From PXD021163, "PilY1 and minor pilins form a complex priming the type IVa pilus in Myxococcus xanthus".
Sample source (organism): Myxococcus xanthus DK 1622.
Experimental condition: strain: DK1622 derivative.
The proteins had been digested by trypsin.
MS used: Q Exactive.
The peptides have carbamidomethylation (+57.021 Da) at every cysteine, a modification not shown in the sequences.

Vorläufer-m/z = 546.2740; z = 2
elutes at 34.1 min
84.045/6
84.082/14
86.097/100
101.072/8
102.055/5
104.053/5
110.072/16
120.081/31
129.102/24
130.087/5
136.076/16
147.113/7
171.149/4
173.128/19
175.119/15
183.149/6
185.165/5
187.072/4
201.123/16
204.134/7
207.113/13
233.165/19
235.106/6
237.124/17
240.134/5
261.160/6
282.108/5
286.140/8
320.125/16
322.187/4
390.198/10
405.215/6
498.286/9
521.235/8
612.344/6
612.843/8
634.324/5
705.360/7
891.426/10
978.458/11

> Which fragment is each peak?
m/z 84.05: imm(E-H2O)
m/z 84.08: imm(K-NH3)
m/z 86.10: imm(L/I)
m/z 102.06: imm(E)
m/z 104.05: imm(M)
m/z 129.10: y1-H2O
m/z 130.09: y1-NH3
m/z 147.11: y1
m/z 173.13: a2
m/z 187.07: internal-GE
m/z 201.12: b2
m/z 204.13: y2
m/z 240.13: b3-H2O
m/z 390.20: y4
m/z 521.24: y5
m/z 634.32: y6
m/z 705.36: y7
m/z 891.43: y9
m/z 978.46: y10

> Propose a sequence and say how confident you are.
LSGEALMGEGK, confident

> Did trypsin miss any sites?
None present.